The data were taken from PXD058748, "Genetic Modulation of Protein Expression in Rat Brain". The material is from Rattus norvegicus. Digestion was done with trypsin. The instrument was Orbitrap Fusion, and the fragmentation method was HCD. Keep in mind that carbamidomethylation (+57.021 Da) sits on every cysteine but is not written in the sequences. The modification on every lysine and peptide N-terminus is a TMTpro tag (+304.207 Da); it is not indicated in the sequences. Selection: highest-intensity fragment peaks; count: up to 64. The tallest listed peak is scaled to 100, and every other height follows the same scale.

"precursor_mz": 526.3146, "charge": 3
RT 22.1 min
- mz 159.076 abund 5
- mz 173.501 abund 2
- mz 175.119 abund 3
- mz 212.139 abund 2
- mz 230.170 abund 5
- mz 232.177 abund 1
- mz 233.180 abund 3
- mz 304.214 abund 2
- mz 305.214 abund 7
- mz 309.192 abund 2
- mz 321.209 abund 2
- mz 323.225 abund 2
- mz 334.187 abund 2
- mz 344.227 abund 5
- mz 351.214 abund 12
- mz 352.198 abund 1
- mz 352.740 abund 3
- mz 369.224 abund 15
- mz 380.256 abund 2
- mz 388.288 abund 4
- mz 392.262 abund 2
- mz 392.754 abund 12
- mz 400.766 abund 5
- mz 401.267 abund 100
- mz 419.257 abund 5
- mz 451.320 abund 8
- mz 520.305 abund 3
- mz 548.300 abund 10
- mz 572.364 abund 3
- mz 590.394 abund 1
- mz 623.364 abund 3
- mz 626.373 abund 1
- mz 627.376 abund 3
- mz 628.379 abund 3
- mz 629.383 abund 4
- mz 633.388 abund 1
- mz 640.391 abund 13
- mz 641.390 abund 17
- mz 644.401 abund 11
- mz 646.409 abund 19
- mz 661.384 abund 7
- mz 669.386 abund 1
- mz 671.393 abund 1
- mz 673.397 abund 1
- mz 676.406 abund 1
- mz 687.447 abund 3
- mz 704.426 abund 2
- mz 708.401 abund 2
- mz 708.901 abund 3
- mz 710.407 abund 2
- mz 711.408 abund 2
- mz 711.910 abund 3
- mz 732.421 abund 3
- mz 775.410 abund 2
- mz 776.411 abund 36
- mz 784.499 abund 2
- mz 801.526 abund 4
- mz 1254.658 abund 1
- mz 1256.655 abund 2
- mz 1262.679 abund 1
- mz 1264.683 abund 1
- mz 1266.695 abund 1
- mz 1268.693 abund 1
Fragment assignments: 451.32 (y(1)), 304.21 (y(2)++), 352.74 (y(3)++), 801.53 (y(4)), 401.27 (y(4)++), 419.26 (b(1)), 548.30 (b(2)), 661.38 (b(3)), 776.41 (b(4)), 590.39 (y(2)-NH3), 687.45 (y(3)-NH3), 344.23 (y(3)-NH3++), 784.50 (y(4)-NH3), 392.75 (y(4)-NH3++), 633.39 (a(3)), 351.21 (internal PPR), 305.21 (whole tag)
Sequences that fit:
1. NEIDPPRK, probability 0.99
PTMs: only the fixed ones | Calculated monoisotopic mass: 1575.9230 Da | Share of listed intensity explained: 57% | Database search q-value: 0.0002 | Source protein: Serine/threonine-protein kinase BRSK2 (Brsk2, D3ZML2) | Protein positions: 357-364 | Stretches of unproven order: none